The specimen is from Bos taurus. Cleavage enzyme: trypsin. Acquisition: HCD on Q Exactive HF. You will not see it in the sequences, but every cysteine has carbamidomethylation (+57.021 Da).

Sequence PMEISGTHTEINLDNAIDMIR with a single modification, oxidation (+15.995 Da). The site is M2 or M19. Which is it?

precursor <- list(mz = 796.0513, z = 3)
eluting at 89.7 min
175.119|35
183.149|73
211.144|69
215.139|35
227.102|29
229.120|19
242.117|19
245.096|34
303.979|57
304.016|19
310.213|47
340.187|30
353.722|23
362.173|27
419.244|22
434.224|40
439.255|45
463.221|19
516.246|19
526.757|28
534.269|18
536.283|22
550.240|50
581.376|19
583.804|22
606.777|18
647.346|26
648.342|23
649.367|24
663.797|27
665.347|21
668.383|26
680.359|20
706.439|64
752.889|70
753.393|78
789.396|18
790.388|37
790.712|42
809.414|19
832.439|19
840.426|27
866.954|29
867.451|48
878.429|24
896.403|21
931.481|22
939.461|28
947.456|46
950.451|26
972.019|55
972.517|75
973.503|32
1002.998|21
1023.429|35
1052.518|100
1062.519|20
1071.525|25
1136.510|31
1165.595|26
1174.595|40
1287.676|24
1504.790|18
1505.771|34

So it is M2: PM(+15.99)EISGTHTEINLDNAIDMIR. b10++ at 550.240, y8 at 947.456 and y10 at 1174.595 will fit M2 but will not fit M19.

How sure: 0.85
Competing matches: P(+15.99)MEISGTHTEINLDNAIDMIR | 0.15
Labelled peaks, assuming the first:
y1: 175.119
b2: 245.096
y3: 419.244
y4: 534.269
b10++: 550.240
b11++: 606.777
y5: 647.346
b12++: 663.797
parent-NH3+++: 790.388
y7: 832.439
y15++: 878.429
y8: 947.456
y17++: 950.451
y19-H2O++: 1062.519
y19++: 1071.525
y20-NH3++: 1136.510
y10: 1174.595
y11: 1287.676